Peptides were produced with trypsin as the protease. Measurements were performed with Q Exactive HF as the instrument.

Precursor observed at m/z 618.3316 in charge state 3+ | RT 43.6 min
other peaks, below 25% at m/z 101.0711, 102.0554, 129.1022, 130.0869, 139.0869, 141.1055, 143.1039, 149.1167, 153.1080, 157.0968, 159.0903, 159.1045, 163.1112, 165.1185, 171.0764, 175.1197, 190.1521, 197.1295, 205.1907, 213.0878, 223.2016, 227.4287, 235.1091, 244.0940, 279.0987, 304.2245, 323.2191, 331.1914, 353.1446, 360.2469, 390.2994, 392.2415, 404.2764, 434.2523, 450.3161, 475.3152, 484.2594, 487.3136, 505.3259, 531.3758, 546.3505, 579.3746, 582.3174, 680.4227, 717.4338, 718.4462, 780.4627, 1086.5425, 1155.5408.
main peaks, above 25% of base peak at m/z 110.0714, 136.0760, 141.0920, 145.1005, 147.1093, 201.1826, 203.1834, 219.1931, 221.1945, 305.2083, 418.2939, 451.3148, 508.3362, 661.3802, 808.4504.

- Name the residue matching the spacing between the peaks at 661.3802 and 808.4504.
  Between the peaks lies a gap of 147.0702, matching phenylalanine (F), for which the residue mass is 147.0684.

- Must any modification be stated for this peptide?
  Yes, the peptide has an iTRAQ 8-plex tag on the N-terminus and an iTRAQ 8-plex tag on K11.

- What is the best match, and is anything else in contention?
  {"[iTRAQ8plex]-LQDFYDSTAGK[iTRAQ8plex]": 0.99}

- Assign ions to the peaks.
  imm Q = 101.0711 | imm Y = 136.0760 | int(QD) = 244.0940 | int(YD) = 279.0987 | a1 = 390.2994 | b1 = 418.2939 | y1 = 451.3148 | y2 = 508.3362 | b2 = 546.3505 | y3 = 579.3746 | b3 = 661.3802 | y4 = 680.4227 | b4 = 808.4504 | b6 = 1086.5425 | b7-H2O = 1155.5408

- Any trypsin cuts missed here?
  There are none.

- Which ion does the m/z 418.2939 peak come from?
  At m/z 418.2939: b1, corresponding to the first residue (L), charge 1+.

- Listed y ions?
  y1, y2, y3 and y4.